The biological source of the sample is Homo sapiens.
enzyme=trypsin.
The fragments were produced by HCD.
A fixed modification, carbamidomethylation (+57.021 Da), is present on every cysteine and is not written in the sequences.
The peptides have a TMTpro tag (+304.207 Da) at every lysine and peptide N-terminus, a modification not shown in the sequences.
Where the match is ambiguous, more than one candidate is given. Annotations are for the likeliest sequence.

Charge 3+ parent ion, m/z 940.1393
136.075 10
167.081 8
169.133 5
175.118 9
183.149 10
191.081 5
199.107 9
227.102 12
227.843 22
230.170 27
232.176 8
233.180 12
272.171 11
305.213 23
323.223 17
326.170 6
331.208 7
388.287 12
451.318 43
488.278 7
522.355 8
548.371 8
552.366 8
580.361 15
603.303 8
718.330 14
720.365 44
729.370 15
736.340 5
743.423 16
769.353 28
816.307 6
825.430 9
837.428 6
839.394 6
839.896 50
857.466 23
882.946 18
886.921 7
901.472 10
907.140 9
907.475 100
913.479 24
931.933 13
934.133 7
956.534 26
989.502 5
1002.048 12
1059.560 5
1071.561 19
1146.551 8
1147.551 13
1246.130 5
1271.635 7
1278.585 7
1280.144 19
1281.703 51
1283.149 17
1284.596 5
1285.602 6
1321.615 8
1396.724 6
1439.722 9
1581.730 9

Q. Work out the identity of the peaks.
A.
ion	m/z
y1 +K	451.318
y2 +E	580.361
y3 +Y	743.423
y4 +N	857.466
y5 +V	956.534
y6 +D	1071.561
y8 +PI	1281.703
y9 +D	1396.724
y12++ +SSK	1002.048
y13++ +D	1059.560
b5	816.307
b9++	769.353
b12++ +PID	931.933
b3-H3PO4	488.278
b4-H3PO4	603.303
b5-H3PO4	718.330
b9-H3PO4	1439.722
b9-H3PO4++	720.365
b11-H3PO4++	825.430
b12-H3PO4++	882.946
b14-H3PO4++	989.502
precursor-H3PO4+++	907.475
precursor-H2O+++	934.133
int DPI	326.170
immonium Y	136.075
tag ion	305.213

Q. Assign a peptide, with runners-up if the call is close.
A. {"GGS[Phospho]DDSSKDPIDVNYEK": 0.99}

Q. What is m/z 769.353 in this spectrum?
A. The ion b9++ gives the peak at m/z 769.353; it corresponds to the first 9 residues (GGSDDSSKD), charge 2+.

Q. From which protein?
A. Poly [ADP-ribose] polymerase 1 (PARP1, P09874), residues 780 to 796.

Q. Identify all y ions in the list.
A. y1, y2, y3, y4, y5, y6, y8, y9, y12 and y13.

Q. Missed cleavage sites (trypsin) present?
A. Missed cleavage count: 1; located after K8.